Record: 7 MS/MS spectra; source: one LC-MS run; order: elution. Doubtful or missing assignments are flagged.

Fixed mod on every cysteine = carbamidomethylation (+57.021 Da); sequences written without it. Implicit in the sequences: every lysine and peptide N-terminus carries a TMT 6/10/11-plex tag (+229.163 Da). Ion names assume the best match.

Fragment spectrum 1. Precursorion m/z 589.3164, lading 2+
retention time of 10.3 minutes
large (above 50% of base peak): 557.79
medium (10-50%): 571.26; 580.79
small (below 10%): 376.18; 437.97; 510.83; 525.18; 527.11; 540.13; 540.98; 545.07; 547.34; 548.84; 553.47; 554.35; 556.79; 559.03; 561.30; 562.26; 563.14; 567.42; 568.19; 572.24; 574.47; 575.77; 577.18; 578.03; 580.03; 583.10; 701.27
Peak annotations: no ion series assigned
Putative IDs: unassigned

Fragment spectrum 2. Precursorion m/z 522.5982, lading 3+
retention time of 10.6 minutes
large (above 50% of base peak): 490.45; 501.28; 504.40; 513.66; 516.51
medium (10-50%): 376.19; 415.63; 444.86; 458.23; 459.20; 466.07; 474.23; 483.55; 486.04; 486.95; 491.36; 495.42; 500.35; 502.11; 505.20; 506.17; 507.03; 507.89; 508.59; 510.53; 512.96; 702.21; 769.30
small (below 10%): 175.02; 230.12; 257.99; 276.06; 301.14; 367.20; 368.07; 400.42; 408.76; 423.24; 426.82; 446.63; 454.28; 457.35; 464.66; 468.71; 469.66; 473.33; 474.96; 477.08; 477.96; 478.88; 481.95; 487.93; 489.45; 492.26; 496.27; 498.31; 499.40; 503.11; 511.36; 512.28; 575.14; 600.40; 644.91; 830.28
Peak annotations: no ion series assigned
Putative IDs: unknown

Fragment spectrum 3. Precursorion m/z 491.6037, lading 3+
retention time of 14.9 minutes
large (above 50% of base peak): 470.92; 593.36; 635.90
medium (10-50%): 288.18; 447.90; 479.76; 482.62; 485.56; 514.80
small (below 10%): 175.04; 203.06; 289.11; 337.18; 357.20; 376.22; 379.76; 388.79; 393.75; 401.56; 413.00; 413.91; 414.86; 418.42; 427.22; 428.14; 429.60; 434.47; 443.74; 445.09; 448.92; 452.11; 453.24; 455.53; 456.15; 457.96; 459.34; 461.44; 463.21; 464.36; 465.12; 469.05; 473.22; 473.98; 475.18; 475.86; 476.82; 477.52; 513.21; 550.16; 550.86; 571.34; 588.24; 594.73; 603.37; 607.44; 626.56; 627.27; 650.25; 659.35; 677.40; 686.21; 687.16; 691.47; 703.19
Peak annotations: no ion series assigned
Putative IDs: not identified

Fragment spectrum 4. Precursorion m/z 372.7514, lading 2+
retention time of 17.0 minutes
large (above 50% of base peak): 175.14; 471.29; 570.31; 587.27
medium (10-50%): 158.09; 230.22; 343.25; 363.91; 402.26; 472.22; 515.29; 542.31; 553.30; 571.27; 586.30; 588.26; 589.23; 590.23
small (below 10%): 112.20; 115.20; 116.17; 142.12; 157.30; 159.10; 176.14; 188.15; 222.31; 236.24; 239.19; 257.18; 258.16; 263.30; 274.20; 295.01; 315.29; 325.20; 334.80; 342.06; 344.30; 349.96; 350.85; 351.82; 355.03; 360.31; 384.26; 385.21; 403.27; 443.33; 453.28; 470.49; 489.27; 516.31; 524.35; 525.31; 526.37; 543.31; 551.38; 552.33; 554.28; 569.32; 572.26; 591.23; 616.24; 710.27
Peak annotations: no ion series assigned
Putative IDs: unidentified

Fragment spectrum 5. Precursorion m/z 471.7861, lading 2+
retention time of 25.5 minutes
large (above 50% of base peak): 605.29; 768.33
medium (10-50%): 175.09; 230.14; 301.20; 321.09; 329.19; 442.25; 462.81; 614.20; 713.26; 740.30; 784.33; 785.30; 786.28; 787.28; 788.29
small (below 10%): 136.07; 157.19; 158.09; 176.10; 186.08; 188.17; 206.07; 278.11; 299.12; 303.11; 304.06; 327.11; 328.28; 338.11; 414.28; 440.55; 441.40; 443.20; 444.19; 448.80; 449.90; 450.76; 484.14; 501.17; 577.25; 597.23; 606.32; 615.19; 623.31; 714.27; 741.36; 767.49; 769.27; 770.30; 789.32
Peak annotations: no ion series assigned
Putative IDs: unassigned

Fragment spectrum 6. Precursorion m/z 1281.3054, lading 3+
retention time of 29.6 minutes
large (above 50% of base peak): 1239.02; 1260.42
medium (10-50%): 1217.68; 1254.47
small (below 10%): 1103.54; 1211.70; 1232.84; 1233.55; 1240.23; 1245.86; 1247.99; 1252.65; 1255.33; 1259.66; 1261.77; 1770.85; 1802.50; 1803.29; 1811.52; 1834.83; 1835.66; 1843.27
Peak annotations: no ion series assigned
Putative IDs: none found

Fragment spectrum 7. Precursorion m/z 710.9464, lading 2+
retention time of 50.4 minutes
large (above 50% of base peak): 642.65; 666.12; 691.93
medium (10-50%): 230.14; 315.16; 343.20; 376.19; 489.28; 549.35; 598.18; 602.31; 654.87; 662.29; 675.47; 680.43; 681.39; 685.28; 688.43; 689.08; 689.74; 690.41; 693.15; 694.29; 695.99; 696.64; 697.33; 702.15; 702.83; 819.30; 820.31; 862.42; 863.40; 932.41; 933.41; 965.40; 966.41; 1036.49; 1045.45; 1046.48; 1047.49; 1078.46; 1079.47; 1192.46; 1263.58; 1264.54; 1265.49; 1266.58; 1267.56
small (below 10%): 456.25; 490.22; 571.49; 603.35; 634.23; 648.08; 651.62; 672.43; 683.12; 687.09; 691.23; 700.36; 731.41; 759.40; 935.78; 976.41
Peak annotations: 549.35 b3; 662.29 b4; 672.43 y6; 702.15 precursor-H2O 2+; 731.41 b5-H2O; 759.40 y7; 862.42 b6; 1046.48 b8; 1047.49 b8 isotope
Putative IDs:
1. GVYLSLLASLR (outside chance)
2. LFAELEIK (outside chance)
More than one sequence is compatible with the scan.

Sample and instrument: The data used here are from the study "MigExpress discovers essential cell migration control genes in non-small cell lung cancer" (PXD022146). The sample was prepared from Homo sapiens. Sample details: material: cultured cells (cell lysate); medium: RPMI with 10% FBS. Cleaved with trypsin. The mass spectrometer used was Orbitrap Fusion Lumos, with CID as the fragmentation method. Fragments were measured at unit resolution, so match them within 0.5 m/z.